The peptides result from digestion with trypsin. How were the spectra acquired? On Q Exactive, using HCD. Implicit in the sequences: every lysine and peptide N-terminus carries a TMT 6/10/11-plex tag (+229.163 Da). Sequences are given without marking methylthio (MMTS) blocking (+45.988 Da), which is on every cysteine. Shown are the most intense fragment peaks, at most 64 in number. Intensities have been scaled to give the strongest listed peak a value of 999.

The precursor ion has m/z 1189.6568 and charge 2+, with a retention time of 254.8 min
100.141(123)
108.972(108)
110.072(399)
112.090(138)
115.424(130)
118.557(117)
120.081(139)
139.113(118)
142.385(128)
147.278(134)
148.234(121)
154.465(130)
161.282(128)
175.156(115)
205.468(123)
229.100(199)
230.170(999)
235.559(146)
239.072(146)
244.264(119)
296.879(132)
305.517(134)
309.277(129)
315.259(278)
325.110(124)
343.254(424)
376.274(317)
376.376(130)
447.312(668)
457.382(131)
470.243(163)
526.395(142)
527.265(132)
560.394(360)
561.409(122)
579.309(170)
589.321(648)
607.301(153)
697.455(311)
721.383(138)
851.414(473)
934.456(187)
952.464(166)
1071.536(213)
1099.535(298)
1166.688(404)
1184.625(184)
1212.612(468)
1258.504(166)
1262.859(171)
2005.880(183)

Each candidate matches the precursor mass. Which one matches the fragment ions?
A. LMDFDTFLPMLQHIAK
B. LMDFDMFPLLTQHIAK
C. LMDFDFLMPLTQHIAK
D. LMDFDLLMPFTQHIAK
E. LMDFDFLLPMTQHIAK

Chosen: A (LMDFDTFLPMLQHIAK).

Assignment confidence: confident, 99%
Peak labels: imm(H) 110.072, imm(F) 120.081, internal PM 229.100, cleaved tag 230.170, a1+ 315.259, b1+ 343.254, y1+ 376.274, y2+ 447.312, internal PMLQ 470.243, y3+ 560.394, b3+ 589.321, internal PMLQH 607.301, y4+ 697.455, b5+ 851.414, b6-H2O+ 934.456, b6+ 952.464, a7+ 1071.536, b7+ 1099.535, y8+ 1166.688, a8+ 1184.625, b8+ 1212.612